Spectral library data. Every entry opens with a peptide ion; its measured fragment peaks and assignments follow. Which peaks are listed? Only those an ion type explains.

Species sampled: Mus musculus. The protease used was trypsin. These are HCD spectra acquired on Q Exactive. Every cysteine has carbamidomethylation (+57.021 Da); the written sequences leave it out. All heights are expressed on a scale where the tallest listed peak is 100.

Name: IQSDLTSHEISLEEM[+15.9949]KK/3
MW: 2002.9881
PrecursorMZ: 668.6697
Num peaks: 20
147.11 67 y1+
225.12 44 b2-NH3+
242.15 79 b2+
275.21 29 y2+
354.14 30 int(SHE)
422.24 26 y3+
630.32 34 y10++
816.44 44 y7-CH4SO+
838.41 32 y14++
849.93 88 y15-CH4SO++
864.41 27 b8-H2O+
872.92 35 y15-H2O++
880.44 51 y7+
881.93 100 y15++
929.53 26 y8-CH4SO+
937.44 32 y16-NH3++
937.94 42 y16-NH3++ 13C
993.53 42 y8+
1058.57 29 y9-CH4SO+
1122.57 28 y9+
Est. probability: 0.99